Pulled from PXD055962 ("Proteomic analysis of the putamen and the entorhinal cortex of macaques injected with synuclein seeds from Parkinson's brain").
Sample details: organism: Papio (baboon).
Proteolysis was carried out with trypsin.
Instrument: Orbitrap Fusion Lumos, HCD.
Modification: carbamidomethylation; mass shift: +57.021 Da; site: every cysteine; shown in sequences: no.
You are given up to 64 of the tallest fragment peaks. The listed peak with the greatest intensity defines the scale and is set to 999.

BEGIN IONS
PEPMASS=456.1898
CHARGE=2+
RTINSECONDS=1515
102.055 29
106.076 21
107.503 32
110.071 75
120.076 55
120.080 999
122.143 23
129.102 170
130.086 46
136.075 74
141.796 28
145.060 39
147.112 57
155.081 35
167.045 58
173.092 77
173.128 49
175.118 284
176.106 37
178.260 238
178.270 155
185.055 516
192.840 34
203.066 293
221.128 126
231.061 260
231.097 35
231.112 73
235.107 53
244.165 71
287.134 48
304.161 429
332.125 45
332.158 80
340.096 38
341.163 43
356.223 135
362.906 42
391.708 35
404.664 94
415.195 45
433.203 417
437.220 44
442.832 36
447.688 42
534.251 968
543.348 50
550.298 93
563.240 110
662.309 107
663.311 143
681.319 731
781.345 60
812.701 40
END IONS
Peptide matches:
#1 DDFTEER: 99%
Formula: C37H54N10O17
Mass error: -2.0 ppm
Intensity explained: 61%
Cleavages seen: 5 of 6
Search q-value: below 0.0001
Protein: Succinate dehydrogenase [ubiquinone] iron-sulfur subunit, mitochondrial (A0A096MXT4)
Stretches of unproven order: none
Fragment assignments: 120.080 (imm(F)); 534.251 (y4); 681.319 (y5); 304.161 (y2); 433.203 (y3); 203.066 (a2); 175.118 (y1); 231.061 (b2); 663.311 (y5-H2O); 332.158 (y5-H2O^2); 287.134 (y2-NH3); 415.195 (y3-H2O); 341.163 (y5^2); 231.097 (int. TE); 102.055 (imm(E))